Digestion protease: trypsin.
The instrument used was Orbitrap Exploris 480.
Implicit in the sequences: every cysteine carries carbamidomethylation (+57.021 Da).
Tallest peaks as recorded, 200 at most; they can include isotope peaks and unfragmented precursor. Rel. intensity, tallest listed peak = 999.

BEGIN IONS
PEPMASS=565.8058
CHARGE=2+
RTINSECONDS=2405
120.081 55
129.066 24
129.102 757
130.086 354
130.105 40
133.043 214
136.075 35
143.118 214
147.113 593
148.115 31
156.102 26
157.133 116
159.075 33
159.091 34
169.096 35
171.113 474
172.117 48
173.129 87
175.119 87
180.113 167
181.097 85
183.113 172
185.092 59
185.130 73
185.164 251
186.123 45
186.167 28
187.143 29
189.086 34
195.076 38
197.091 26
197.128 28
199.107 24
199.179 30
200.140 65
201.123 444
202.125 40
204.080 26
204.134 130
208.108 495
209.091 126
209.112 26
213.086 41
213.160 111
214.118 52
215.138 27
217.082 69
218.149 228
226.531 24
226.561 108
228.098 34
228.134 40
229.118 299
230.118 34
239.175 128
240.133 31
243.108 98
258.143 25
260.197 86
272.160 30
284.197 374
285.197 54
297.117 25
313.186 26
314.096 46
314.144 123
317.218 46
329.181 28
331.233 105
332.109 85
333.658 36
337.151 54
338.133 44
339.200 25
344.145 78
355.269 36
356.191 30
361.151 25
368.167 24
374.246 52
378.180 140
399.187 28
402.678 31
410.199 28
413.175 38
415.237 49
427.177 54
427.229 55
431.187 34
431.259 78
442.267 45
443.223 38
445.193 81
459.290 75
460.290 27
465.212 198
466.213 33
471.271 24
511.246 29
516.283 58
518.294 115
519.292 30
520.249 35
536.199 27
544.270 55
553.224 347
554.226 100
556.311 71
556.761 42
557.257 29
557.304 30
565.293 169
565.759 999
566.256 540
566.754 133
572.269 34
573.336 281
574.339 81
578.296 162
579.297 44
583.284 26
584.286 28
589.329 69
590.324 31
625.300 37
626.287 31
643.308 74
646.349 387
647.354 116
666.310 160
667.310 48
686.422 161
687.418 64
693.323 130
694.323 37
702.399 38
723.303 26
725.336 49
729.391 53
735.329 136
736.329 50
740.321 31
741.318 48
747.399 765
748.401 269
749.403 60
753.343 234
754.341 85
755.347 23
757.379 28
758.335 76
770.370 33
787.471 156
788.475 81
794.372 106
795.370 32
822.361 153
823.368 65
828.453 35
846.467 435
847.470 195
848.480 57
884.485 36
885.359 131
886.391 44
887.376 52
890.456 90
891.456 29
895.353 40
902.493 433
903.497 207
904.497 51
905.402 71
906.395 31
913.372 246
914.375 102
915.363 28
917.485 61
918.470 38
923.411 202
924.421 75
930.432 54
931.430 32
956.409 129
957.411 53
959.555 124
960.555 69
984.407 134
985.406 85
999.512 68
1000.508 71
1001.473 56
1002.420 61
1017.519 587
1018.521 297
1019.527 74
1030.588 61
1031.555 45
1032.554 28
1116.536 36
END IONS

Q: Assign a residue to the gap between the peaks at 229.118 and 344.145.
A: The gap is 115.027, which matches aspartate (D), residue mass 115.027.

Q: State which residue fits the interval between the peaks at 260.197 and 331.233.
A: Gap: 71.036 | Match: alanine (A) | Residue mass: 71.037

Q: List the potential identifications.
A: IDDTINQAIK
P(correct): 0.99
Runners-up: none found

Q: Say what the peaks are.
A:
m/z 129.102: y1-H2O
m/z 147.113: y1
m/z 1017.519: y9
m/z 201.123: a2
m/z 902.493: y8
m/z 130.086: y1-NH3
m/z 229.118: b2
m/z 1018.521: y9 isotope
m/z 573.336: y5
m/z 903.497: y8 isotope
m/z 686.422: y6
m/z 787.471: y7
m/z 314.144: internal-NQA
m/z 331.233: y3
m/z 260.197: y2
m/z 332.109: internal-DDT
m/z 445.193: b4
m/z 788.475: y7 isotope
m/z 574.339: y5 isotope
m/z 344.145: b3
m/z 459.290: y4
m/z 1019.527: y9 2nd isotope
m/z 1000.508: y9-H2O isotope
m/z 556.311: y5-NH3
m/z 999.512: y9-H2O
m/z 427.229: internal-INQA
m/z 904.497: y8 2nd isotope
m/z 314.096: internal-DDT-H2O
m/z 442.267: y4-NH3
m/z 130.105: y1-H2O isotope
m/z 202.125: a2 isotope
m/z 884.485: y8-H2O
m/z 148.115: y1 isotope
m/z 356.191: internal-INQ
m/z 329.181: internal-TIN
m/z 460.290: y4 isotope
m/z 313.186: internal-QAI

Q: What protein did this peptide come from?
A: CRISPR-associated protein, Cmr6 family (Ferpe_1532, H9UDK7), residues 52 to 61.